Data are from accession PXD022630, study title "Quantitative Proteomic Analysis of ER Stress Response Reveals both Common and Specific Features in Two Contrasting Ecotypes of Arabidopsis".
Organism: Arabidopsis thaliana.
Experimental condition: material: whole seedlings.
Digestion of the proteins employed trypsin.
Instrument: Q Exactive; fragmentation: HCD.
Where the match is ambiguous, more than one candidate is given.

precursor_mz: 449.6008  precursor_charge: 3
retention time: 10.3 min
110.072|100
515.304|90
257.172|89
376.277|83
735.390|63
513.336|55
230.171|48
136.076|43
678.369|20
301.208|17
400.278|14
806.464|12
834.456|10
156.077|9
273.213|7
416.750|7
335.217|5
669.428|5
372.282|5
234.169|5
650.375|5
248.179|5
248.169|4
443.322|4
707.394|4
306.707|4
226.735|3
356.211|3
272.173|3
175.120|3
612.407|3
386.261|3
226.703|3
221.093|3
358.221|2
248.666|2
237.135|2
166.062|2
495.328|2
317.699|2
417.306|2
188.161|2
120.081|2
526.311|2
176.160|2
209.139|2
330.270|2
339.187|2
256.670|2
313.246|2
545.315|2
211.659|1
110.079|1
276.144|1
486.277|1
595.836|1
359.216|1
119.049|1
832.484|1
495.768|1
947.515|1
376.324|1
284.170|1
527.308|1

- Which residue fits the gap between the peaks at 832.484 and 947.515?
  The match is aspartate (D): gap 115.031, residue mass 115.027.

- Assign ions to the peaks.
  376.277,y1+
513.336,y2+
257.172,y2++
612.407,y3+
306.707,y3++
669.428,y4+
335.217,y4++
832.484,y5+
416.750,y5++
947.515,y6+
301.208,b1+
400.278,b2+
515.304,b3+
678.369,b4+
735.390,b5+
834.456,b6+
495.328,y2-H2O+
273.213,a1+
372.282,a2+
650.375,a4+
707.394,a5+
806.464,a6+
209.139,int(VH-CO)
221.093,int(YG)
237.135,int(VH)
110.072,imm(H)
136.076,imm(Y)
230.171,whole tag

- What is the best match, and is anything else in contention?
  (tmt)-AVDYGVHK(tmt)
Conf.: very likely